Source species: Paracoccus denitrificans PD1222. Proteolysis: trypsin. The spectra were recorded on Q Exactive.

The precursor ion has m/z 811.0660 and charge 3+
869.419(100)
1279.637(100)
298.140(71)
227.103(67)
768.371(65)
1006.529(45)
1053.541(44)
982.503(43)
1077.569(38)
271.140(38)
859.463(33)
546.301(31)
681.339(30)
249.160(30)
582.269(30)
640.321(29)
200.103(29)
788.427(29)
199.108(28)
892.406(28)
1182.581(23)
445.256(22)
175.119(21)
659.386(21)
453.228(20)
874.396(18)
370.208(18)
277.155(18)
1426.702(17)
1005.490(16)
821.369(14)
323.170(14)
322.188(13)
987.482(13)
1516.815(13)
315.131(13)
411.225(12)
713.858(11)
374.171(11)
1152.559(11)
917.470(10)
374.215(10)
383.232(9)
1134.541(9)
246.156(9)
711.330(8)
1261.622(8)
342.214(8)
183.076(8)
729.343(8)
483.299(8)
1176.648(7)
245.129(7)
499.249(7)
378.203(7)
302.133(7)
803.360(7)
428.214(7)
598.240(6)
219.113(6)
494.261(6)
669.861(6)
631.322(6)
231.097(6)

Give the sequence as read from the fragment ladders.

The neutral mass calculated from the precursor m/z 811.0660 and charge 3+ is 2430.176 Da.

Reading the y ions from the C-terminus, with water plus a proton (19.018) as the start:
y1 175.119: +156.101 = R
y2 322.188: +147.069 = F
y3 453.228: +131.040 = M
y4 582.269: +129.041 = E
y5 681.339: +99.070 = V
y6 768.371: +87.032 = S
y7 869.419: +101.048 = T
y8 982.503: +113.084 = L/I
y9 1053.541: +71.038 = A
y10 1182.581: +129.040 = E
y11 1279.637: +97.056 = P
y12 1426.702: +147.065 = F
Step from the last y ion to MH+: 1004.48 = residues left unassigned

b series, reading in from the N-terminus, initial value a proton (1.007):
b2 277.155: +276.148 = a mass that would fit L/I + Y
b3 378.203: +101.048 = T
b? 821.369: +443.166 = residues left unassigned
b? 892.406: +71.037 = A
b? 1005.490: +113.084 = L/I
b? 1152.559: +147.069 = F

So far the sequence reads <gap 276.148>T<gap 443.166>ALFPEALTSVEMFR, with masses in place of the unread parts. I and L are not distinguished.

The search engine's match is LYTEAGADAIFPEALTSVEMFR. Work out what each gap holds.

LY weighs 276.147, for the gap of 276.148.
EAGAD weighs 443.165, for the gap of 443.166.
The whole peptide comes to 2430.178 Da, against 2430.176 measured.

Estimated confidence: high, 99%
Assignments: 175.119 -> y1; 199.108 -> PE-CO internal; 227.103 -> PE internal; 231.097 -> TE internal; 245.129 -> FP internal; 249.160 -> a2; 277.155 -> b2; 298.140 -> PEA internal; 302.133 -> TEA internal; 315.131 -> AGAD internal; 322.188 -> y2; 374.171 -> FPE internal; 378.203 -> b3; 411.225 -> PEAL internal; 453.228 -> y3; 582.269 -> y4; 631.322 -> y11-H2O++; 640.321 -> y11++; 681.339 -> y5; 713.858 -> y12++; 768.371 -> y6; 803.360 -> b8-H2O; 821.369 -> b8; 869.419 -> y7; 874.396 -> b9-H2O; 892.406 -> b9; 982.503 -> y8; 987.482 -> b10-H2O; 1005.490 -> b10; 1053.541 -> y9; 1134.541 -> b11-H2O; 1152.559 -> b11; 1182.581 -> y10; 1261.622 -> y11-H2O; 1279.637 -> y11; 1426.702 -> y12
Looks chimeric with: AQAVIDFTAPAATVAFAELTAQAR (3+), giving 200.103 -> b2; 246.156 -> y2; 271.140 -> b3; 370.208 -> b4; 374.215 -> y3; 546.301 -> y5; 659.386 -> y6; 788.427 -> y7; 859.463 -> y8; 917.470 -> b9; 1006.529 -> y9; 1077.569 -> y10; 1516.815 -> y15